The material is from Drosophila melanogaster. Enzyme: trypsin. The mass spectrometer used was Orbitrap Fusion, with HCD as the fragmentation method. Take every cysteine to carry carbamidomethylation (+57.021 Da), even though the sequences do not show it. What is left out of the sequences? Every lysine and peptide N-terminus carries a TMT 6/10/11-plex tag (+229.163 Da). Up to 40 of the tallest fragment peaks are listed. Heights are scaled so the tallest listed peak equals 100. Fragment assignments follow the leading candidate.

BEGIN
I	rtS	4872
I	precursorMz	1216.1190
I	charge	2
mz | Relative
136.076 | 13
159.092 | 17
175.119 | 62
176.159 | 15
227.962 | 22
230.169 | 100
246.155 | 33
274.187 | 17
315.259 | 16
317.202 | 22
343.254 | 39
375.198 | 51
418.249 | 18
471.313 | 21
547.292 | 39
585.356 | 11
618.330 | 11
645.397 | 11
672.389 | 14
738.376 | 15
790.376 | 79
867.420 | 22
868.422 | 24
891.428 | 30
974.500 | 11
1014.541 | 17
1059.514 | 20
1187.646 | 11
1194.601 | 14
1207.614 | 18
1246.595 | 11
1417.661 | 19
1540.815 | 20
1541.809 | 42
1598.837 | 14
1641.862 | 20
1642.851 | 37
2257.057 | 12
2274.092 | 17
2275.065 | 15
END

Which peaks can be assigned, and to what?
mz,ion
159.09,imm W
175.12,y1
230.17,tag ion
246.16,y2
317.20,b1
375.20,y3
418.25,b2
547.29,b3
618.33,b4
790.38,b6
891.43,b7
1059.51,b9
1207.61,precursor-17(2+)
1540.82,y13
1641.86,y14

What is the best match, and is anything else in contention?
STEAGDTPAWQQLTLLDEAR
Estimated probability: 0.99
Competing matches: none found

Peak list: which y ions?
y1, y2, y3, y13 and y14.